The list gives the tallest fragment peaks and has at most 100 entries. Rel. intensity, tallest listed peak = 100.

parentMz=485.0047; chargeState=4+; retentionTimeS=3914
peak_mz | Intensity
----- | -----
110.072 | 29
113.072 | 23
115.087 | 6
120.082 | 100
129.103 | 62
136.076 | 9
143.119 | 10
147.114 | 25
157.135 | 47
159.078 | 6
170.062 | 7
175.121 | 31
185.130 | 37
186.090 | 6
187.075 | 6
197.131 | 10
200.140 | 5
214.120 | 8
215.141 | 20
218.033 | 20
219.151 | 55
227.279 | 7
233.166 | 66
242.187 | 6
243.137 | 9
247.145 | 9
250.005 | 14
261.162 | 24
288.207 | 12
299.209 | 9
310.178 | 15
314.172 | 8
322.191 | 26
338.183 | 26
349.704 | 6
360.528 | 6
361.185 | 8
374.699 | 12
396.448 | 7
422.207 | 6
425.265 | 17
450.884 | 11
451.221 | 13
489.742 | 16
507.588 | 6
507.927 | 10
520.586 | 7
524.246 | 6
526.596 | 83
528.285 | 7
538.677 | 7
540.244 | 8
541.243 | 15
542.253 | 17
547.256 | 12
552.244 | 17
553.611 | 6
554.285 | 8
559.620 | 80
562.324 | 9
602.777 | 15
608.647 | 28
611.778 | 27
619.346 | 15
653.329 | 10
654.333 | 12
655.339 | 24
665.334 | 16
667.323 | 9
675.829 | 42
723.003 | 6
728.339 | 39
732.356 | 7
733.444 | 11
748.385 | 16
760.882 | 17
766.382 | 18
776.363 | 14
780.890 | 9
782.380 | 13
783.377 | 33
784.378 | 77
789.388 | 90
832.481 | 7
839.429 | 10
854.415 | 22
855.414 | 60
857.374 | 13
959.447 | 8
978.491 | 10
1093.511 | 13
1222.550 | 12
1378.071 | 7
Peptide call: IFVGGIKEDTEEH(cam)HLR 0.45 or LFVGGIKEDTEEH(cam)HLR 0.45
Neutral mass: 1935.990 Da
Assignments (top candidate): 110.072: immonium H, 120.082: immonium F, 175.121: y1, 214.120: internal VGG, 219.151: internal FV-CO, 233.166: a2, 242.187: internal IK, 247.145: internal FV, 261.162: b2, 288.207: y2, 299.209: internal GIK, 310.178: y4++, 374.699: y5++, 425.265: y3, 450.884: y10+++, 451.221: y10+++ M+1, 489.742: y7++, 507.588: y12+++, 507.927: y12+++ M+1, 526.596: y13+++, 547.256: y8++, 559.620: y14+++, 602.777: y9-H2O++, 608.647: y15+++, 611.778: y9++, 619.346: y4, 667.323: y10-NH3++, 675.829: y10++, 732.356: y11++, 748.385: y5, 760.882: y12++, 780.890: y13-NH3++, 789.388: y13++, 978.491: y7, 1093.511: y8, 1222.550: y9

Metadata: Organism(s): Homo sapiens. Conditions of this sample: material: RNA pull-down eluate; treatment: bait: biotinylated sense HILPS RNA. The peptides come from proteins digested with trypsin. Precursors were fragmented using HCD; instrument: Q Exactive.